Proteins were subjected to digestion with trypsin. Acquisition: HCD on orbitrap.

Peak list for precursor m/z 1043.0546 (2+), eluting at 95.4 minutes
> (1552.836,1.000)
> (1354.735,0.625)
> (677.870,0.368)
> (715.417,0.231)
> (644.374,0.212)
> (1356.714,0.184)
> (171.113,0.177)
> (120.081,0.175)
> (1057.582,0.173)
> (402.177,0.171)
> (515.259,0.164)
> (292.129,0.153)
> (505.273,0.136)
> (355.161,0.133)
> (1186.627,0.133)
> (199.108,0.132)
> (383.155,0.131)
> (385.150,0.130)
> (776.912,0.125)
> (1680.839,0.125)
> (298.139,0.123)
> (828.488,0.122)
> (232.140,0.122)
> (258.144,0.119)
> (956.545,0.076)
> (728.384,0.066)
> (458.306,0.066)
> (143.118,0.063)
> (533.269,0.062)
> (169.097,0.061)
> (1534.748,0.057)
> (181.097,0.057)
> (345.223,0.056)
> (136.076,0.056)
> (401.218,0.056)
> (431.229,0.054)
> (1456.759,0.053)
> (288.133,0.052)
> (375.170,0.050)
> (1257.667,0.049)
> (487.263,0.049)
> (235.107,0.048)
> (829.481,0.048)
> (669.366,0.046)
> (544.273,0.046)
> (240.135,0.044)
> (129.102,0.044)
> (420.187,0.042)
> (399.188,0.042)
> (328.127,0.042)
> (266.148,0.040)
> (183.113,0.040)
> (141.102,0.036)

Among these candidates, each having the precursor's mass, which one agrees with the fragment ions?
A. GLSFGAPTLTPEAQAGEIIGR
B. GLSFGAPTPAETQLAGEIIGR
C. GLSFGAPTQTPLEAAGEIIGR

Candidate B, GLSFGAPTPAETQLAGEIIGR. For the b and y ions, the match counts are 13 for A, 18 for B and 13 for C.

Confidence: high, 99%
Assignments: imm(F) = 120.081; internal AP-CO = 141.102; a2 = 143.118; internal AP = 169.097; b2 = 171.113; internal PT-H2O = 181.097; internal PT = 199.108; y2 = 232.140; internal SF = 235.107; b3-H2O = 240.135; b3 = 258.144; internal SFG = 292.129; internal PAE = 298.139; y3 = 345.223; internal TPAE = 399.188; y4 = 458.306; a6 = 505.273; b6-H2O = 515.259; b6 = 533.269; y6 = 644.374; y13-NH3++ = 669.366; y13++ = 677.870; y7 = 715.417; y14++ = 728.384; y15++ = 776.912; y8 = 828.488; y9 = 956.545; y10 = 1057.582; y11 = 1186.627; y12 = 1257.667; y13 = 1354.735; y15 = 1552.836